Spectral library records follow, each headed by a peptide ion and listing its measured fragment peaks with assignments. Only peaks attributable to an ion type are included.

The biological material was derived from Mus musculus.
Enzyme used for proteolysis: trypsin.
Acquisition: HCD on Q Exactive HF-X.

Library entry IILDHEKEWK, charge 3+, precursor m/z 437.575
| 971.450 | 10 | y7
| 856.427 | 6 | y6
| 719.372 | 9 | y5
| 599.315 | 24 | y9++
| 590.321 | 11 | y4
| 542.776 | 41 | y8++
| 533.767 | 15 | y8-H2O++
| 486.232 | 21 | y7++
| 462.233 | 7 | y3
| 444.226 | 8 | y3-H2O
| 428.714 | 22 | y6++
| 366.178 | 6 | LDH internal
| 333.192 | 24 | y2
| 253.092 | 7 | DH internal
| 227.175 | 23 | b2
| 199.180 | 100 | a2
| 159.091 | 8 | imm W
| 147.113 | 52 | y1
| 130.086 | 38 | y1-NH3
| 129.102 | 70 | y1-H2O
| 110.072 | 32 | imm H
| 102.055 | 10 | imm E
Match confidence: confident, 99%

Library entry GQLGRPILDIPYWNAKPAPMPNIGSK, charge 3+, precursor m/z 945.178
| 1823.005 | 3 | b16
| 1694.898 | 9 | b15
| 1666.904 | 3 | a15
| 1623.860 | 8 | b14
| 1509.825 | 10 | b13
| 1323.743 | 25 | b12
| 1295.753 | 5 | a12
| 1215.644 | 4 | b22++
| 1210.661 | 6 | y12
| 1139.621 | 11 | y11
| 1110.106 | 3 | b20++
| 1063.626 | 50 | b10
| 1011.529 | 100 | y10
| 993.506 | 5 | y10-H2O
| 950.542 | 43 | b9
| 942.491 | 4 | y17++
| 939.515 | 4 | p-NH3+++
| 914.474 | 7 | y9
| 885.955 | 6 | y16++
| 847.954 | 8 | b15++
| 843.438 | 26 | y8
| 835.526 | 4 | b8
| 812.438 | 4 | b14++
| 760.379 | 6 | PYWNAK internal
| 755.905 | 7 | y14++
| 755.416 | 5 | b13++
| 662.377 | 3 | b12++
| 632.283 | 8 | PYWNA internal
| 615.346 | 24 | y6
| 580.845 | 4 | b11++
| 570.317 | 4 | y11++
| 561.243 | 7 | PYWN internal
| 532.315 | 3 | b10++
| 512.294 | 5 | b5
| 447.200 | 4 | PYW internal
| 404.250 | 4 | y4
| 372.166 | 3 | WNA internal
| 301.129 | 3 | WN internal
| 291.166 | 8 | y3
| 261.123 | 5 | PY internal
| 234.145 | 4 | y2
| 233.128 | 4 | PY-CO internal
| 212.103 | 4 | PN internal
| 200.139 | 6 | AK internal
Match confidence: confident, 99%